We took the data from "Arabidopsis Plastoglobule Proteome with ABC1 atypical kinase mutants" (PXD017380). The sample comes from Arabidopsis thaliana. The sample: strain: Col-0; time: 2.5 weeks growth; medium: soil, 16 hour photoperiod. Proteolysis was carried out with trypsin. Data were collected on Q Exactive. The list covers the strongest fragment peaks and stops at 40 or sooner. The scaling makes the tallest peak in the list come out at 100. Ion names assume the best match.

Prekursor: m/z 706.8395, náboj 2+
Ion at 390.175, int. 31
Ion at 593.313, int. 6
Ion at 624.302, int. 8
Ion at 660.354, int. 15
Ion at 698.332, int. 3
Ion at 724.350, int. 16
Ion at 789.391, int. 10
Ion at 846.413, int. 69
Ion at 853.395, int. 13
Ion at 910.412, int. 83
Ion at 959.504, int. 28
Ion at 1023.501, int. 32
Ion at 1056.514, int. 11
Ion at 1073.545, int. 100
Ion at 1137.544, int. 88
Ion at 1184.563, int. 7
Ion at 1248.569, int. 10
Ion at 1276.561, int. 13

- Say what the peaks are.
  1073.545 -> y_10-CH4SO, 1137.544 -> y_10, 910.412 -> y_8, 846.413 -> y_8-CH4SO, 1023.501 -> y_9, 390.175 -> b_3, 959.504 -> y_9-CH4SO, 724.350 -> y_6, 660.354 -> y_6-CH4SO, 853.395 -> y_7, 789.391 -> y_7-CH4SO, 1248.569 -> y_11-NH3, 624.302 -> y_11-H2O++, 593.313 -> y_5, 698.332 -> precursor-NH3++

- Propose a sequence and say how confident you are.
  FQNLGEMM(+15.99)TLGR
Conf.: 90%
Runners-up: FQNLGEM(+15.99)MTLGR, probability 5%

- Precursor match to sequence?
  A theoretical m/z of 706.8367 puts the error at +4.0 ppm.

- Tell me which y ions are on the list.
  y5, y6, y7, y8, y9 and y10.

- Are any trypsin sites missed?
  No site was missed.